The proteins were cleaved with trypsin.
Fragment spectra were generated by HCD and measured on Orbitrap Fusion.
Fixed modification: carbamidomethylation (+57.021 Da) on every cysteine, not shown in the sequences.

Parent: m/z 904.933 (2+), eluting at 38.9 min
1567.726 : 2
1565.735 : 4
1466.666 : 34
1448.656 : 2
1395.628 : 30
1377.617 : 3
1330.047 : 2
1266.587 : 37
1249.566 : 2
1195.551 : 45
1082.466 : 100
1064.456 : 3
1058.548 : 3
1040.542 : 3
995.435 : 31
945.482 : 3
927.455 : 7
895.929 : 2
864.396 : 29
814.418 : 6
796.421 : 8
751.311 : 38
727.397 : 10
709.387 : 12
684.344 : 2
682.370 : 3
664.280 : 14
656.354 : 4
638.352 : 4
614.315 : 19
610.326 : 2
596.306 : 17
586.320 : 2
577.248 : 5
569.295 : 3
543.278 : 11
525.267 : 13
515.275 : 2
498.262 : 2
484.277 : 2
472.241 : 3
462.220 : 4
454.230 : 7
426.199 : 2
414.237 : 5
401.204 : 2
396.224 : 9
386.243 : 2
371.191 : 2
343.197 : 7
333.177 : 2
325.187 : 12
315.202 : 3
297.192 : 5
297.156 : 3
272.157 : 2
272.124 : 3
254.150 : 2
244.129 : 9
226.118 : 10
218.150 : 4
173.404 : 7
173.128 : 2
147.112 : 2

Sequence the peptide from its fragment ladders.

In neutral form, the 2+ precursor at m/z 904.933 has a mass of 1807.851 Da.

y ladder, starting at 19.018 for water plus a proton, read from the C-terminus:
y1 147.112: +128.094 = K
y2 218.150: +71.038 = A
y3 333.177: +115.027 = D
y4 462.220: +129.043 = E
y5 577.248: +115.028 = D
y6 664.280: +87.032 = S
y7 751.311: +87.031 = S
y8 864.396: +113.085 = L/I
y9 995.435: +131.039 = M
y10 1082.466: +87.031 = S
y11 1195.551: +113.085 = L/I
y12 1266.587: +71.036 = A
y13 1395.628: +129.041 = E
y14 1466.666: +71.038 = A
y15 1565.735: +99.069 = V
Subtracting the last y ion from MH+: 243.12 = a gap that may be D + K, or R + S (this step gives no order)

b ladder (N-terminus first), start = proton (1.007):
b? 244.129: +243.122 = a gap that may be D + K, or R + S (this step gives no order)
b? 343.197: +99.068 = V
b? 414.237: +71.040 = A
b? 543.278: +129.041 = E
b? 614.315: +71.037 = A
b? 727.397: +113.082 = L/I
b? 1058.548: +331.151 = an unresolved gap

Partial sequence: {243.122}VAEALSMLSSDEDAK. I and L are not distinguished.

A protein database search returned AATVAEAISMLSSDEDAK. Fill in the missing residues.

- AAT: calculated 243.122, observed 243.122
Whole peptide: calculated 1807.851 Da, measured 1807.851.

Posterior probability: 0.99
Interpreted peaks:
ion	m/z
y1	147.112
y2	218.150
b3-H2O	226.118
b3	244.129
internal AEA	272.124
a4	315.202
b4-H2O	325.187
y3	333.177
b4	343.197
internal VAEA	371.191
a5	386.243
b5-H2O	396.224
internal TVAE	401.204
b5	414.237
y4	462.220
b6-H2O	525.267
b6	543.278
y5	577.248
a7	586.320
b7-H2O	596.306
b7	614.315
y6	664.280
b8-H2O	709.387
b8	727.397
y7	751.311
b9-H2O	796.421
y8	864.396
precursor-H2O^2	895.929
b10-H2O	927.455
y9	995.435
b11-H2O	1040.542
b11	1058.548
y10-H2O	1064.456
y10	1082.466
y11	1195.551
y12-NH3	1249.566
y12	1266.587
y13-H2O	1377.617
y13	1395.628
y14-H2O	1448.656
y14	1466.666
y15	1565.735